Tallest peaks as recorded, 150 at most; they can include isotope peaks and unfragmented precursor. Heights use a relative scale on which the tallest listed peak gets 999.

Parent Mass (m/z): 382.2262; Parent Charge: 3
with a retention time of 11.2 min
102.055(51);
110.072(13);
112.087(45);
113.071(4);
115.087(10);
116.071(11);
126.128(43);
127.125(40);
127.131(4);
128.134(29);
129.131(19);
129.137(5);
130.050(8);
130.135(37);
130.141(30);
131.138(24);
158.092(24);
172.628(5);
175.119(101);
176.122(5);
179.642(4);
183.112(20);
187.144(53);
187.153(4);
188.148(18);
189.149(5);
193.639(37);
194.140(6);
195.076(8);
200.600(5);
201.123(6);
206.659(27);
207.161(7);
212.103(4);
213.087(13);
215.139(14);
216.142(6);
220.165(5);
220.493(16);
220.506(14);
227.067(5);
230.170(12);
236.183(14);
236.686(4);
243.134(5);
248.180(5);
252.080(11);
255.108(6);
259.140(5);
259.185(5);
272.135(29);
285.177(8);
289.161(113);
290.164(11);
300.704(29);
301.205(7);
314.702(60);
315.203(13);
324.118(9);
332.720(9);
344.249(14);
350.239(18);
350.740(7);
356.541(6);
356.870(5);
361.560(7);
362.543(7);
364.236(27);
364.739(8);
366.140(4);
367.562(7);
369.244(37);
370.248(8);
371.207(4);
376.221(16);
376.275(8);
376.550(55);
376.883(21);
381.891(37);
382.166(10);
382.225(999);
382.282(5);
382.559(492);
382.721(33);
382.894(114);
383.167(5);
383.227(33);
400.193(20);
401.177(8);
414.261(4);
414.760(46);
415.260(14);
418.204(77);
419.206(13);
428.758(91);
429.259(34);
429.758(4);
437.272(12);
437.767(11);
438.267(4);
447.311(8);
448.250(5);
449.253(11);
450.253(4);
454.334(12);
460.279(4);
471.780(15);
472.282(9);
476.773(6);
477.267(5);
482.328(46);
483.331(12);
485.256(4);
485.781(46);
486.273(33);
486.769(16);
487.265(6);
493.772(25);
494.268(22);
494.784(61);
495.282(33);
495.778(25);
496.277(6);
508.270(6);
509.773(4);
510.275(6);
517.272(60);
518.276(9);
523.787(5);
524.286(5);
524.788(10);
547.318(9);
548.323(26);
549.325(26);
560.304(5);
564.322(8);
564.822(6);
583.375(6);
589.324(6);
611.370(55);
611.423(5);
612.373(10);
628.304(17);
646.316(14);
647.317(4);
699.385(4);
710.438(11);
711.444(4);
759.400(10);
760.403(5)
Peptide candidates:
1. (+229.16)-RLEVENR: 99%
Modified residues: a TMT 6/10/11-plex tag on the N-terminus | Elemental formula: C45[13C]4H86N15[15N]O15 | Calculated mass: 1143.6563 Da | Explained intensity: 73% | Backbone bonds with an ion: 6 of 6 | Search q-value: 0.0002 | Protein match: Flagellar motor switch protein FliG (fliG, A0A6P1ZDN9) | Measured neutral mass: 1143.657 Da | Order taken from the database: none
Peaks accounted for:
175.119  y(1)+ +R
289.161  y(2)+ +N
418.204  y(3)+ +E
517.272  y(4)+ +V
259.140  y(4)++
646.316  y(5)+ +E
759.400  y(6)+ +L
193.639  b(1)++ +(+229.16)-R
314.702  b(3)++ +LE
364.236  b(4)++ +V
428.758  b(5)++ +E
485.781  b(6)++ +N
158.092  y(1)-NH3+
272.135  y(2)-NH3+
400.193  y(3)-H2O+
401.177  y(3)-NH3+
200.600  y(3)-H2O++
628.304  y(5)-H2O+
482.328  b(2)-NH3+
611.370  b(3)-NH3+
710.438  b(4)-NH3+
476.773  b(6)-H2O++
477.267  b(6)-NH3++
376.221  p-H2O+++
376.550  p-NH3+++
382.225  p+++
215.139  internal LE-CO
243.134  internal LE
102.055  imm. E
112.087  imm. R-NH3
230.170  cleaved tag
126.128  reporter
127.125  reporter
127.131  reporter
128.134  reporter
129.131  reporter
129.137  reporter
130.135  reporter
130.141  reporter
131.138  reporter
176.122  y(1)+ isotope
194.140  b(1)++ isotope
290.164  y(2)+ isotope
315.203  b(3)++ isotope
364.739  b(4)++ isotope
376.883  p-NH3+++ isotope
382.559  p+++ isotope
382.894  p+++ 2nd isotope
383.227  p+++ 3rd isotope
419.206  y(3)+ isotope
429.259  b(5)++ isotope
429.758  b(5)++ 2nd isotope
483.331  b(2)-NH3+ isotope
518.276  y(4)+ isotope
612.373  b(3)-NH3+ isotope
647.317  y(5)+ isotope
711.444  b(4)-NH3+ isotope
760.403  y(6)+ isotope

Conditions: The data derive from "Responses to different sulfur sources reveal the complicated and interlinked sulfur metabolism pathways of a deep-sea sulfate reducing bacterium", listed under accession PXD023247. Species: Oceanidesulfovibrio marinus. Sample conditions: run type: fraction series; strain: CS1; material: cells. Cleavage enzyme: trypsin. Fragmentation: HCD; instrument: Q Exactive Plus.